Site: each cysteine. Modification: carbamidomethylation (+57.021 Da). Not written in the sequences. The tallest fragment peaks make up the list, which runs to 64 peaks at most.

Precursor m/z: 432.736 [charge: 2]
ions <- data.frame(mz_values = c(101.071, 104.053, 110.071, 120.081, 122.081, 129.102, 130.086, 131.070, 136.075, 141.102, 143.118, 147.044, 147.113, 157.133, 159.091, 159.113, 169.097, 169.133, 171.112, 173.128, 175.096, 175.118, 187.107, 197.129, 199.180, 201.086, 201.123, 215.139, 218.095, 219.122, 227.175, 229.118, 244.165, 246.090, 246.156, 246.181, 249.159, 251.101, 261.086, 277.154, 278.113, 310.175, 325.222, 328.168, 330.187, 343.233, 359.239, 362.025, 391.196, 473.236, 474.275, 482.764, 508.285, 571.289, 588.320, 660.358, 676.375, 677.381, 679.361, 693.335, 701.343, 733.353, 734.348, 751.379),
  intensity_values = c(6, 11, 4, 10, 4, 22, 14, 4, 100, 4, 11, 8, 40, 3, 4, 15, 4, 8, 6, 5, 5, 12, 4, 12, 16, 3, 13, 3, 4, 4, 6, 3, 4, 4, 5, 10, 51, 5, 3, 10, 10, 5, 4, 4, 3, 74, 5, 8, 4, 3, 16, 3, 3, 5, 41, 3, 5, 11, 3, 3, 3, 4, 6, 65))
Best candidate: IYNMPVK - 0.99
Mods: none; Elemental formula: C40H65N9O10S; Matched intensity: 68%; Bond coverage: 6 of 6; Protein's organism: Marchantia polymorpha; Neutral mass: 863.457 Da
Peak identities: 104.053 = M immonium | 129.102 = y1-H2O | 130.086 = y1-NH3 | 136.075 = Y immonium | 147.113 = y1 | 169.133 = int(PV-CO) | 197.129 = int(PV) | 218.095 = int(NM-CO) | 246.090 = int(NM) | 246.181 = y2 | 249.159 = a2 | 277.154 = b2 | 278.113 = int(YN) | 325.222 = y3-H2O | 328.168 = int(MPV) | 343.233 = y3 | 391.196 = b3 | 474.275 = y4 | 571.289 = y5-NH3 | 588.320 = y5 | 734.348 = y6-NH3 | 751.379 = y6

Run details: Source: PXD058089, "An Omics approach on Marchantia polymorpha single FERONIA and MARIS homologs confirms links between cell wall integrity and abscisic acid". The sample comes from Marchantia polymorpha. Conditions of this sample: run type: fraction series; material: thallus with rhizoids; pooled conditions: Tak-1, Tak-2, Mpfer-1, Mpmri-1; extract: strong cation exchange fractionation; fraction: SCX fraction 6. Protease: trypsin. These are HCD spectra acquired on Q Exactive Plus.